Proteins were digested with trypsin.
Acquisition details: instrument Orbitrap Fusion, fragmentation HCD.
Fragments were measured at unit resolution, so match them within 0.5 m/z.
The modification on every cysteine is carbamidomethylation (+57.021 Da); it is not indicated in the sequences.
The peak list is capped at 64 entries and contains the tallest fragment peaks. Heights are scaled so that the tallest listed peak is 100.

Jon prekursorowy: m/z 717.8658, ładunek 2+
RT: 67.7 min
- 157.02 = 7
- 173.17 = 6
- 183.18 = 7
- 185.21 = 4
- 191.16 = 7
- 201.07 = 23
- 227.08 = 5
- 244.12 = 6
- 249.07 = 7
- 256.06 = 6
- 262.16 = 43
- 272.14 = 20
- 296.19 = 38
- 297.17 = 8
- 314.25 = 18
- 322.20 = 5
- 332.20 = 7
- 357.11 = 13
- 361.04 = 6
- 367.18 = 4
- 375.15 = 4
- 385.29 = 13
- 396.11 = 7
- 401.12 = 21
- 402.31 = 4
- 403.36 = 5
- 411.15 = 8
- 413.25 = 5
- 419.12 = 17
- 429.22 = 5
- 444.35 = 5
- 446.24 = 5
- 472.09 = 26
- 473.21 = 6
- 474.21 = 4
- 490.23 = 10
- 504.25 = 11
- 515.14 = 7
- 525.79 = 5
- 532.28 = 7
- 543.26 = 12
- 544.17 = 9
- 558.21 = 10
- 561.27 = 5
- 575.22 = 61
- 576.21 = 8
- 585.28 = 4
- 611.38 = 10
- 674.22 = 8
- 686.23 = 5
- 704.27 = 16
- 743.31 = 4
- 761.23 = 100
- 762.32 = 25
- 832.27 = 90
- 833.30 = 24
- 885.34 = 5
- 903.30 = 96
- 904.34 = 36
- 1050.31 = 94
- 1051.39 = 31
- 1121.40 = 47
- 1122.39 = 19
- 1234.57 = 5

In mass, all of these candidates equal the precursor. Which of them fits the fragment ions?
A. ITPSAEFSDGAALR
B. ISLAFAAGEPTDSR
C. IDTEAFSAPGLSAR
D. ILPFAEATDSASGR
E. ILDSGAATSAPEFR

Which one? B, ISLAFAAGEPTDSR.

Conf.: confident, 99%
Assignments: 157.02 (y1-H2O); 173.17 (a2); 183.18 (b2-H2O); 201.07 (b2); 244.12 (y2-H2O); 262.16 (y2); 296.19 (b3-H2O); 314.25 (b3); 357.11 (a4); 367.18 (b4-H2O); 385.29 (b4); 504.25 (a5); 525.79 (y10 2+); 532.28 (b5); 558.21 (y5-NH3); 561.27 (y11 2+); 575.22 (y5); 576.21 (y5 M+1); 585.28 (b6-H2O); 674.22 (b7); 686.23 (y6-H2O); 704.27 (y6); 743.31 (y7-H2O); 761.23 (y7); 762.32 (y7 M+1); 832.27 (y8); 833.30 (y8 M+1); 885.34 (y9-H2O); 903.30 (y9); 904.34 (y9 M+1); 1050.31 (y10); 1051.39 (y10 M+1); 1121.40 (y11); 1122.39 (y11 M+1); 1234.57 (y12)